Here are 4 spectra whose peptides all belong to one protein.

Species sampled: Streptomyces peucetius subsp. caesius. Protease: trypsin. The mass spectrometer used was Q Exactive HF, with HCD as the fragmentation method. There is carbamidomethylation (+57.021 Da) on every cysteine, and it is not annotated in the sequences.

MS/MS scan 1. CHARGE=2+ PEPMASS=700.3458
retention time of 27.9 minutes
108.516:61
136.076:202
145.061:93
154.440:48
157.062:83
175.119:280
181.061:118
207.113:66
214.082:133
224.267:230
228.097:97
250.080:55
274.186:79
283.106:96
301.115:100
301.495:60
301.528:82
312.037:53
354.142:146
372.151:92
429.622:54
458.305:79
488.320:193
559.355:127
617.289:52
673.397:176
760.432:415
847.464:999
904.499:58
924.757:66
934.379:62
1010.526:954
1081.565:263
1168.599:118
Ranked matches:
  GSSSAYSSNTALVR, 99%
Assigned peaks:
847.464  y8
1010.526  y9
760.432  y7
175.119  y1
1081.565  y10
136.076  immonium Y
673.397  y6
214.082  b3-18
559.355  y5
1168.599  y11
301.115  b4-18
145.061  b2
372.151  b5-18
458.305  y4
274.186  y2

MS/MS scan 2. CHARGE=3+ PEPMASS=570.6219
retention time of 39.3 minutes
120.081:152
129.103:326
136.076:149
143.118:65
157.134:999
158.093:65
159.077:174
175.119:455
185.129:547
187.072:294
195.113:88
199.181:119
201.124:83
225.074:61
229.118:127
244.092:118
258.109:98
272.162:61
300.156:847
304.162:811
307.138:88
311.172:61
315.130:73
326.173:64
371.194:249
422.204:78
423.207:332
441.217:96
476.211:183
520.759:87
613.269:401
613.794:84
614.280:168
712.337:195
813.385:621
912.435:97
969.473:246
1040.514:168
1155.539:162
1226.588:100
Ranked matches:
  ALDALADAGVTVHGDER, 99%
Assigned peaks:
157.134  a2
300.156  b3
304.162  y2
813.385  y7
185.129  b2
175.119  y1
613.269  y5
187.072  int DA
371.194  b4
969.473  y9
712.337  y6
476.211  y4
159.077  int DA-28
1040.514  y10
1155.539  y11
229.118  int LD
244.092  int DAG
1226.588  y12
258.109  int ADA
307.138  y5^2
520.759  y10^2
613.794  y12^2
201.124  int VT
315.130  int ADAG
158.093  y1-17
272.162  a3

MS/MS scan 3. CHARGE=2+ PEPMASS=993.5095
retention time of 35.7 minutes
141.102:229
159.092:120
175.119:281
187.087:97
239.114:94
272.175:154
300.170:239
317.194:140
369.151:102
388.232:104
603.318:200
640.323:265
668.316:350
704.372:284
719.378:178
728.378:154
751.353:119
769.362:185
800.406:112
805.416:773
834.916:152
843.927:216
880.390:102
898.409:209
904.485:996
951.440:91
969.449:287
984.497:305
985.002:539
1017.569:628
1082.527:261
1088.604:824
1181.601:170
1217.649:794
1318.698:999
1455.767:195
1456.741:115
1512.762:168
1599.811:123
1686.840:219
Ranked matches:
  LWSSGHTEAIVTTSQAAAR, 99%
Assigned peaks:
1318.698  y13
904.485  y9
1088.604  y11
1217.649  y12
805.416  y8
1017.569  y10
985.002  prec-17^2
668.316  b6
984.497  prec-18^2
969.449  b9
704.372  y7
175.119  y1
640.323  a6
1082.527  b10
300.170  b2
1686.840  y17
843.927  y17^2
898.409  b8
603.318  y6
1455.767  y14
769.362  b7
719.378  y14-18^2
1181.601  b11
1512.762  y15
272.175  a2
728.378  y14^2
834.916  y17-18^2
317.194  y3
1599.811  y16
159.092  immonium W
751.353  b7-18
800.406  y16^2
388.232  y4
369.151  int SSGH
880.390  b8-18
239.114  int HT
951.440  b9-18

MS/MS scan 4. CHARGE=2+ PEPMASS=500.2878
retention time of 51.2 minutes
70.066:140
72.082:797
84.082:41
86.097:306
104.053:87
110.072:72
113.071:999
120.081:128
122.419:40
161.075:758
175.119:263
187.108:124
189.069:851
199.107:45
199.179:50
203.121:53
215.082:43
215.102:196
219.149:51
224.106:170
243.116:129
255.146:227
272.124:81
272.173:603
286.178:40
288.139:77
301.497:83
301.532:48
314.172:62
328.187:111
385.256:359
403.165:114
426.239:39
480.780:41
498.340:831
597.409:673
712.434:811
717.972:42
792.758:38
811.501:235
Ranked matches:
  GMVDVLIPR, 99%
Assigned peaks:
189.069  b2
498.340  y4
712.434  y6
72.082  immonium V
161.075  a2
597.409  y5
272.173  y2
385.256  y3
86.097  immonium L/I
175.119  y1
811.501  y7
255.146  y2-17
215.102  int VD
70.066  immonium P
187.108  int VD-28
403.165  b4
328.187  int DVL
104.053  immonium M
288.139  b3
314.172  int VDV

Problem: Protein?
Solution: Gamma-glutamyl phosphate reductase (proA, A0ABY6I536).

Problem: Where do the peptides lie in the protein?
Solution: GSSSAYSSNTALVR (158-171), GMVDVLIPR (206-214), ALDALADAGVTVHGDER (287-303), LWSSGHTEAIVTTSQAAAR (349-367).

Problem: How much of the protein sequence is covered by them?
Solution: Of the 430 residues in the protein, the peptides cover 59, or 14%.